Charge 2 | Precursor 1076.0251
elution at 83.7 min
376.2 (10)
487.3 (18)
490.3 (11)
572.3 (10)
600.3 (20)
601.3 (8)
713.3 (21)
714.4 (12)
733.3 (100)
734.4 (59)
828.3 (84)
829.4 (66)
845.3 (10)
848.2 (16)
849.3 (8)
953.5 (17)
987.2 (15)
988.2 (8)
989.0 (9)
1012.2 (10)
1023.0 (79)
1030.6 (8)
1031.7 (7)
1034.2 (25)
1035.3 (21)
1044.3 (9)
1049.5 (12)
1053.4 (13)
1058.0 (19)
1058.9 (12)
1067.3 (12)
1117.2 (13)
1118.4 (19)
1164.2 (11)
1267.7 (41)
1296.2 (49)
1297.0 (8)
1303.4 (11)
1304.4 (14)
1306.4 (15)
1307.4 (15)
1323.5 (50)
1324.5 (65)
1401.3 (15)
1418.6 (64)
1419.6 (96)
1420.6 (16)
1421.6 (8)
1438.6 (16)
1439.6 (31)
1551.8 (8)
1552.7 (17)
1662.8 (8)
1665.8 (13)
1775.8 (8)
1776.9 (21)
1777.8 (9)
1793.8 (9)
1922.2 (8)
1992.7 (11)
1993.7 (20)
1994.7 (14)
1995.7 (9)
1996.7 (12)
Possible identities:
* (tmt)-EQLLDC(cam)EGEDGWNK(tmt), 0.99
Modifications: a TMT 6/10/11-plex tag on the N-terminus, carbamidomethylation on C6 and a TMT 6/10/11-plex tag on K14 | Explained intensity: 36% | Precursor neutral mass: 2150.036 Da | Order not fixed by the main ion series: E1-Q2, C6-E9, G11-W12
Annotated peaks: 376.2 is y1; 487.3 is b2; 490.3 is y2; 572.3 is a3; 600.3 is b3; 601.3 is b3 isotope; 713.3 is b4; 714.4 is b4 isotope; 733.3 is y4; 734.4 is y4 isotope; 828.3 is b5; 848.2 is y5; 849.3 is y5 isotope; 1303.4 is b9; 1323.5 is y9; 1418.6 is b10; 1438.6 is y10; 1551.8 is y11

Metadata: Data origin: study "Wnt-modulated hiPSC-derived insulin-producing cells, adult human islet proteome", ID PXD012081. Sample: Homo sapiens. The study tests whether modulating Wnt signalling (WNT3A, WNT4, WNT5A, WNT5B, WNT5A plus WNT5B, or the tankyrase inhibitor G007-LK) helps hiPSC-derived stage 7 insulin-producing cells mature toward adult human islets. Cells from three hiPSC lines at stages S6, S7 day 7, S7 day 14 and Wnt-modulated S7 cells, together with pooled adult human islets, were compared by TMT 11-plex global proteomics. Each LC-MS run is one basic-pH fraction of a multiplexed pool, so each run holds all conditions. Enzyme: trypsin. Fragmentation: CID; instrument: Orbitrap Fusion. Expect fragment mass errors of up to 0.5 m/z.